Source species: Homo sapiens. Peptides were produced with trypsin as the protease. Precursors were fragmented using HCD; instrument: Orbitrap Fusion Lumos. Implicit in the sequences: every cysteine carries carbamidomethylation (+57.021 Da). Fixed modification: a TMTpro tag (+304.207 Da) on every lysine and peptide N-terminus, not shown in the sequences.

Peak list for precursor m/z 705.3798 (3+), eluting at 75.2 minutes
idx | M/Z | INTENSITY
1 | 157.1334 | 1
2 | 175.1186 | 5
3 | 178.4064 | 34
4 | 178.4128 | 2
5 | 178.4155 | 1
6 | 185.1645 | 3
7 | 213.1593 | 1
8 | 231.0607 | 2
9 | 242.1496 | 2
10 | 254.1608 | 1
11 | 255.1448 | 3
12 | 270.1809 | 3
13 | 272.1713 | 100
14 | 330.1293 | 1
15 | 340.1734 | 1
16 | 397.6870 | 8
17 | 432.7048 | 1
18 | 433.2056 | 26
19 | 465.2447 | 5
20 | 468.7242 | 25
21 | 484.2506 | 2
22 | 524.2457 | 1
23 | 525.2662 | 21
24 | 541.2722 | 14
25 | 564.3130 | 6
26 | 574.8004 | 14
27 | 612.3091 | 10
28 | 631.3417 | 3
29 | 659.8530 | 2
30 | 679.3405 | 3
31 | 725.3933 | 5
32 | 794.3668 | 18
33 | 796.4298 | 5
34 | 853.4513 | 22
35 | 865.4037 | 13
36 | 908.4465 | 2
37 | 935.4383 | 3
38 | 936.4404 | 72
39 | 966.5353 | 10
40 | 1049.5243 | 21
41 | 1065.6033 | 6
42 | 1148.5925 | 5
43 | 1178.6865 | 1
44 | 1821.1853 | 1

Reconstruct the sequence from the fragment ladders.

The precursor ion (m/z 705.3798, charge 3+) has a neutral mass of 2113.118 Da.

y ladder, read from the C-terminal end, beginning with water plus a proton (19.018):
y1 175.1186: +156.1008 = R
y2 272.1713: +97.0527 = P
y4 484.2506: +212.0793 = a gap (could be D + P, in either order)
y5 541.2722: +57.0216 = G
y6 612.3091: +71.0369 = A
y7 725.3933: +113.0842 = L/I
y8 796.4298: +71.0365 = A
y9 853.4513: +57.0215 = G
y10 966.5353: +113.0840 = L/I
y11 1065.6033: +99.0680 = V
y12 1178.6865: +113.0832 = L/I
How far from the last y ion to MH+? 935.44 = a gap that this step does not resolve

b series | from N-terminus | start H+ (1.007):
b1 465.2447: +464.2374 = C(+57.02) with the terminal +304.21
b2 564.3130: +99.0683 = V
b3 679.3405: +115.0275 = D
b4 794.3668: +115.0263 = D
b5 865.4037: +71.0369 = A
b6 936.4404: +71.0367 = A
b7 1049.5243: +113.0839 = L/I
b8 1148.5925: +99.0682 = V

From these steps alone: CVDDAALVLGALAG[gap 212.0793]PR. Read L as L or I.

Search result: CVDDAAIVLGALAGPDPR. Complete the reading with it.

Gap 212.0793 -> PD (212.080)
Its calculated mass is 2113.116 Da, and the precursor gives 2113.118.

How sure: very strong
Assignments: 175.1186 y1; 185.1645 int IV-CO; 213.1593 int IV; 231.0607 int DD; 242.1496 int LGA; 254.1608 y2-H2O; 255.1448 y2-NH3; 270.1809 int VLG; 272.1713 y2; 330.1293 int VDD; 465.2447 b1; 484.2506 y4; 524.2457 y5-NH3; 541.2722 y5; 564.3130 b2; 612.3091 y6; 679.3405 b3; 725.3933 y7; 794.3668 b4; 796.4298 y8; 853.4513 y9; 865.4037 b5; 908.4465 a6; 936.4404 b6; 966.5353 y10; 1049.5243 b7; 1065.6033 y11; 1148.5925 b8; 1178.6865 y12